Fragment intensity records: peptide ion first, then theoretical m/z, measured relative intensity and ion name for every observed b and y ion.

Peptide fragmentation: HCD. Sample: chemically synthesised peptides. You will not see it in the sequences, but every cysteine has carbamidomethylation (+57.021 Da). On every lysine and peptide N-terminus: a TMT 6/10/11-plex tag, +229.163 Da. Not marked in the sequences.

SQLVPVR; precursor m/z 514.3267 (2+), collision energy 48
(175.119, 920) y1
(274.187, 40) y2
(317.202, 250) b1
(371.240, 310) y3
(445.261, 1000) b2
(470.309, 70) y4
(558.345, 640) b3
(583.393, 40) y5
(657.413, 180) b4
(711.451, 30) y6

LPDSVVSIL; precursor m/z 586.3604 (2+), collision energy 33
(132.102, 70) y1
(245.186, 230) y2
(332.218, 30) y3
(343.254, 240) b1
(530.355, 100) y5
(555.334, 160) b3
(642.366, 700) b4
(741.434, 1000) b5
(840.503, 360) b6
(927.535, 430) b7
(1040.619, 30) b8

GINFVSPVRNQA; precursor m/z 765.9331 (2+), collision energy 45
(287.192, 890) b1
(332.156, 50) y3
(400.276, 360) b2
(488.258, 70) y4
(509.277, 30) y9++
(514.319, 1000) b3
(587.326, 40) y5
(661.387, 850) b4
(684.379, 190) y6
(760.456, 340) b5
(771.411, 150) y7
(847.488, 260) b6
(870.479, 90) y8
(1017.548, 50) y9
(1043.609, 30) b8
(1131.591, 80) y10

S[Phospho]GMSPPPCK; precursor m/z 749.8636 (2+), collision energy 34
(365.710, 100) y4++
(376.276, 190) y1
(397.169, 180) b1
(414.236, 160) y5++
(454.190, 40) b2
(536.306, 50) y2
(585.231, 120) b3
(633.359, 400) y3
(672.263, 90) b4
(730.412, 710) y4
(827.465, 1000) y5
(914.497, 170) y6
(1045.537, 20) y7
(1102.559, 80) y8